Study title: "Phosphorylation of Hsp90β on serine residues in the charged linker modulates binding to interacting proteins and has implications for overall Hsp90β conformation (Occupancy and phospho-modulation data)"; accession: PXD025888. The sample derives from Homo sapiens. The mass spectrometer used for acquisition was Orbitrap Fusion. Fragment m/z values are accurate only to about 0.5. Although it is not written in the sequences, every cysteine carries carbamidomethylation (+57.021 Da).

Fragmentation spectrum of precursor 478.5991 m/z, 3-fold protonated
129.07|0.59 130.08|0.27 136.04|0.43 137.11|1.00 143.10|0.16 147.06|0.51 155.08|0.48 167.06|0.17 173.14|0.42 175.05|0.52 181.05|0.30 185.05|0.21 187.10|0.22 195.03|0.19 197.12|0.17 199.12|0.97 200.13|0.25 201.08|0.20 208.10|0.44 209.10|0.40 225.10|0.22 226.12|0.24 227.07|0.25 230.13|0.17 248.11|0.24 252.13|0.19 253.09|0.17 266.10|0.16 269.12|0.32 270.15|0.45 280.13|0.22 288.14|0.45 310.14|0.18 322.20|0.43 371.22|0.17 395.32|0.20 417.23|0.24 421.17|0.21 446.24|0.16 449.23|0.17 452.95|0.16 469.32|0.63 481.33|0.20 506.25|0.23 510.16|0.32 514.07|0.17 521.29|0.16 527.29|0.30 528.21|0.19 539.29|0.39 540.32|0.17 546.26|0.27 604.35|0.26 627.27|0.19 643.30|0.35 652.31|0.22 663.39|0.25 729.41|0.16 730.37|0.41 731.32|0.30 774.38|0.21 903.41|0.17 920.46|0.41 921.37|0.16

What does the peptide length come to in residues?
Length: 12 residues.

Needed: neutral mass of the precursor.
By the relation M = (m/z − 1.00728) × 3, M is 1432.775 Da.

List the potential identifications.
IISSIEQK(+8.01)EENK(+8.01)
Match confidence: secure

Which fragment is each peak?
{"137.11": "y1-H2O", "199.12": "a2", "155.08": "y1", "322.20": "b6²⁺", "920.46": "y7", "643.30": "b6", "269.12": "y2", "527.29": "y4", "604.35": "y10²⁺", "227.07": "b2", "663.39": "y5", "774.38": "y6-NH3", "252.13": "y2-NH3", "903.41": "y7-NH3", "921.37": "y7 M+1"}

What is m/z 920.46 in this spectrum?
The signal at m/z 920.46 is annotated y7: the last 7 residues (EQKEENK), charge 1+.

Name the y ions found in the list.
y1, y2, y4, y5, y7 and y10.

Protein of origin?
14-3-3 protein epsilon (YWHAE, P62258), residues 62 to 73.